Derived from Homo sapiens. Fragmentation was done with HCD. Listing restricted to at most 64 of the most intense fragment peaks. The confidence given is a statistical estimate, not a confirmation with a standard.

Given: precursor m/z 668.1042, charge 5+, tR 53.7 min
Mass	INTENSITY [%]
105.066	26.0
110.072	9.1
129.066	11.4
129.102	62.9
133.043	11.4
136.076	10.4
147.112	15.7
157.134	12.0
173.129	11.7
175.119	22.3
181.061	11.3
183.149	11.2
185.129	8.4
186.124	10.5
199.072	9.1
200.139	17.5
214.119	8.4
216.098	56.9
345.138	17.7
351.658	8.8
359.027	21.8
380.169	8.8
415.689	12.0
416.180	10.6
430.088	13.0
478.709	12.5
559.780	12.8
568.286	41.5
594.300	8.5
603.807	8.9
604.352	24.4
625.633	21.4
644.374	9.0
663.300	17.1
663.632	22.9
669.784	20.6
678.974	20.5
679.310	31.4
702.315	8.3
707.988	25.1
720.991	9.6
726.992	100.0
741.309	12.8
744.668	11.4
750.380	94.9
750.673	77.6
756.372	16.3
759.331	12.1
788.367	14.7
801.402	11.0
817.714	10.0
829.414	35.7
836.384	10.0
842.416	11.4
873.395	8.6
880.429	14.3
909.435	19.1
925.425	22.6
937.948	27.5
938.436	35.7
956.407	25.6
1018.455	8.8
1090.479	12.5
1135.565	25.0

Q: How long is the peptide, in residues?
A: 36 residues.

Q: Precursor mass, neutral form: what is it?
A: It comes to 3335.485 Da, via (m/z − 1.00728) × 5.

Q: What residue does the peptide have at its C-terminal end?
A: R = arginine.

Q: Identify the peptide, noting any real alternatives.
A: SQEAGTGAGAGSLAGSC(+57.02)GC(+57.02)GTPQRPGAHGSSAAAHR [99%]

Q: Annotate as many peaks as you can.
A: 110.072 = imm. H | 129.066 = AG internal | 133.043 = imm. C(cam) | 157.134 = LA-CO internal | 175.119 = y1 | 185.129 = LA internal | 199.072 = b2-NH3 | 214.119 = AAA internal | 216.098 = b2 | 345.138 = b3 | 416.180 = b4 | 559.780 = y12++ | 625.633 = y19+++ | 678.974 = y20+++ | 679.310 = y20+++ 13C | 702.315 = b8 | 707.988 = y21+++ | 726.992 = y22+++ | 741.309 = b9-H2O | 750.380 = y15++ | 750.673 = y23+++ | 756.372 = y8 | 759.331 = b9 | 788.367 = y24+++ | 829.414 = y17++ | 836.384 = y26+++ | 909.435 = y18++ | 937.948 = y19++ | 956.407 = b12-H2O